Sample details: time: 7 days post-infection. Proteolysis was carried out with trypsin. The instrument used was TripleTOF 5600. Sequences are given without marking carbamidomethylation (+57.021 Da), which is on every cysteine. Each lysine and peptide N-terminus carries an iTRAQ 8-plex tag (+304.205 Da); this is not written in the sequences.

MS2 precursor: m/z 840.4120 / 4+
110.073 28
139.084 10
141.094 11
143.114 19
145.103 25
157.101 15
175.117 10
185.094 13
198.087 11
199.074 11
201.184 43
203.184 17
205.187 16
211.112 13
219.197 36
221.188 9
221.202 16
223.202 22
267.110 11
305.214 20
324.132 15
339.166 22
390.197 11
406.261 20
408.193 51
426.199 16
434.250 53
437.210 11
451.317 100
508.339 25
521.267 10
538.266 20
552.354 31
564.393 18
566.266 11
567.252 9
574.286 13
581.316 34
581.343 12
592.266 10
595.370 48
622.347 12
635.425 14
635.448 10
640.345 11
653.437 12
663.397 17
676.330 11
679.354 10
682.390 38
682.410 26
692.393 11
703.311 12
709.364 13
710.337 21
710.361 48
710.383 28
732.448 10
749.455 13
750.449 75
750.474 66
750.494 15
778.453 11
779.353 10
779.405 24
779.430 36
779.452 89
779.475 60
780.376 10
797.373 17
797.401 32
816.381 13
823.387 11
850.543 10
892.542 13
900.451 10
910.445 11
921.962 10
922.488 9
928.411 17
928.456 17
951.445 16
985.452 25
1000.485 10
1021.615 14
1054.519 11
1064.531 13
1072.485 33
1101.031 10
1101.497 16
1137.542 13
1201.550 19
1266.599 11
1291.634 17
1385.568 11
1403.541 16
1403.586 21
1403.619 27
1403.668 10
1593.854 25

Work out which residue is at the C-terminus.
K, lysine.

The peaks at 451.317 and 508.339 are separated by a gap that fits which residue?
Gap of 57.022 observed, consistent with residue mass 57.021 for glycine (G).

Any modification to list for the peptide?
None to report.

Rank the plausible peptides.
- EFESMGSESDIFTHLGEHELPSSGK [very strong]

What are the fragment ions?
mz,ion
451.32,y1
508.34,y2
595.37,y3
682.41,y4
779.45,y5
892.54,y6
434.25,b1
581.32,b2
710.36,b3
797.40,b4
928.46,b5
985.45,b6
1072.49,b7
1201.55,b8
1403.59,b10
951.45,b14++
910.45,b5-H2O
1385.57,b10-H2O
406.26,a1
324.13,internal-GEH
110.07,Imm-H
305.21,whole tag